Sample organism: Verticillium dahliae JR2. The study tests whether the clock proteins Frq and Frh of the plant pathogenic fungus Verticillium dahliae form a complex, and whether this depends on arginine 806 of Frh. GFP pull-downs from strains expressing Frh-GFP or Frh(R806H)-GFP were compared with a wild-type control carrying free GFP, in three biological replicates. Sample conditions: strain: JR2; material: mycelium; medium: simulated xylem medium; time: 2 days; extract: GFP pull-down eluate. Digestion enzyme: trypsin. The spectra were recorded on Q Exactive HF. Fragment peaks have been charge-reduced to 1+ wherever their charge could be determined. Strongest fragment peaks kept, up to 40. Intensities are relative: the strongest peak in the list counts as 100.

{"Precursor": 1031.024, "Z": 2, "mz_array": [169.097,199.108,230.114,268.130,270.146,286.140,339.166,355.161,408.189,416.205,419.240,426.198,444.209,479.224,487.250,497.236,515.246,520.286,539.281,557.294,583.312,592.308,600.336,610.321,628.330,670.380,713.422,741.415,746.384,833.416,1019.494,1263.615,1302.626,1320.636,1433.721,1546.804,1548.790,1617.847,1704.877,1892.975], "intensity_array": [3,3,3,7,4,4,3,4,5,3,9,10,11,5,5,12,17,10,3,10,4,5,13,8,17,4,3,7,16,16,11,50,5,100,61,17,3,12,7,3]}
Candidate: APTSSAILGPFWSPETPFR (0.99)
Modified residues: none
Chemical formula: C97H141N23O27
Explained intensity: 92%
Cleavages seen: 13 of 18
Protein's organism: Verticillium dahliae
Observed mass: 2060.033 Da
Ion assignments:
169.097,b2
199.108,internal-PT
268.130,internal-PTS-H2O
270.146,b3
286.140,internal-PTS
339.166,b4-H2O
419.240,y3
426.198,b5-H2O
444.209,b5
487.250,a6
497.236,b6-H2O
515.246,b6
520.286,y4
557.294,internal-PTSSAI
600.336,a7
610.321,b7-H2O
628.330,b7
713.422,a8
741.415,b8
746.384,y6
833.416,y7
1019.494,y8
1263.615,y10
1302.626,y11-H2O
1320.636,y11
1433.721,y12
1546.804,y13
1617.847,y14
1704.877,y15